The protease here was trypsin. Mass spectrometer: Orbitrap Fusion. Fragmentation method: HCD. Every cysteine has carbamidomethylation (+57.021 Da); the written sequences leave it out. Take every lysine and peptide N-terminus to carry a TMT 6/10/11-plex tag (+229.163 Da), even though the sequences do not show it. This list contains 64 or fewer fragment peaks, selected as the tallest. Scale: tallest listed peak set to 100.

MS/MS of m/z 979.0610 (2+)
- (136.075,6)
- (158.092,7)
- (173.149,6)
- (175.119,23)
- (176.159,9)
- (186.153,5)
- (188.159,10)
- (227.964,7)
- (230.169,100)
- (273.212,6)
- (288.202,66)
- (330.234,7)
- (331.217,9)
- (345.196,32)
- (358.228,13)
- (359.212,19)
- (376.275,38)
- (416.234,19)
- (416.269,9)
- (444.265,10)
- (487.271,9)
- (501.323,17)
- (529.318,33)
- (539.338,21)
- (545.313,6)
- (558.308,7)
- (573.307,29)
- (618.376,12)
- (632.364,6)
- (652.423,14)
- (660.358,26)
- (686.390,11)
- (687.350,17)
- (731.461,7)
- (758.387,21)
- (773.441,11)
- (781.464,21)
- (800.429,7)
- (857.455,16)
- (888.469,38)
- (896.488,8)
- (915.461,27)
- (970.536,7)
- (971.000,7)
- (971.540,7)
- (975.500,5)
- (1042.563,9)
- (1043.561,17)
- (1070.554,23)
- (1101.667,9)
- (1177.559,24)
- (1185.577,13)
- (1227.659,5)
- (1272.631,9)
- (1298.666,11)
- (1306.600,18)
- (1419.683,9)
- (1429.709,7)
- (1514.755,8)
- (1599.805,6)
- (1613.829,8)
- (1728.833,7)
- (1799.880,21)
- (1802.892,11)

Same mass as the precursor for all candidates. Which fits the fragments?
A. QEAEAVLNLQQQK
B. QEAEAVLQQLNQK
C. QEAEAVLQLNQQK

Answer: B
Looking at matched b and y ions, we get 8 for A, 10 for B and 8 for C.

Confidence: almost certain, 99%
Explained peaks:
230.169	cleaved tag
376.275	y1
758.387	b5
687.350	b4
857.455	b6
358.228	b1
618.376	y3
487.271	b2
971.540	b7 isotope
731.461	y4
330.234	a1
970.536	b7
558.308	b3